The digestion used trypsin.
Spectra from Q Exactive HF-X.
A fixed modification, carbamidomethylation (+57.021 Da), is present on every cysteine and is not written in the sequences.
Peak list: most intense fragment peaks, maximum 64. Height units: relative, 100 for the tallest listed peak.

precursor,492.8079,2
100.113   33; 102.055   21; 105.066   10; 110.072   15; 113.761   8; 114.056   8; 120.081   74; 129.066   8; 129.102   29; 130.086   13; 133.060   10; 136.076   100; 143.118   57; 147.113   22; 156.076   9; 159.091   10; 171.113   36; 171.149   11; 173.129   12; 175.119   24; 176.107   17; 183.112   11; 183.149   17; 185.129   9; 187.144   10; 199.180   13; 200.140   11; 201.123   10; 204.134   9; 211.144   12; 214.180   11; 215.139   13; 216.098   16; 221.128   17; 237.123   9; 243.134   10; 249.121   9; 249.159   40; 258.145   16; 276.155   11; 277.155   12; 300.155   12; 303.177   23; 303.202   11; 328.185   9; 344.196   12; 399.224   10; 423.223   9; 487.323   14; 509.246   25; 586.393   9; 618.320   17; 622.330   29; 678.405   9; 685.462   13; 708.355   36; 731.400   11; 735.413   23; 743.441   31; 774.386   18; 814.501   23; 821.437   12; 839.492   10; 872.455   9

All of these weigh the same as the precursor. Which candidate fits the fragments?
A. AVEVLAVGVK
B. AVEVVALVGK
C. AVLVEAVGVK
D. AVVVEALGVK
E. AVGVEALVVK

Answer: B
Matched b and y ions per candidate: 8 for A, 10 for B, 4 for C, 5 for D and 3 for E.

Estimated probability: 99%
Fragment assignments: 102.055 (Imm-E), 129.102 (y1-H2O), 130.086 (y1-NH3), 143.118 (a2), 147.113 (y1), 171.113 (b2), 204.134 (y2), 300.155 (b3), 303.202 (y3), 399.224 (b4), 487.323 (y5), 586.393 (y6), 685.462 (y7), 814.501 (y8)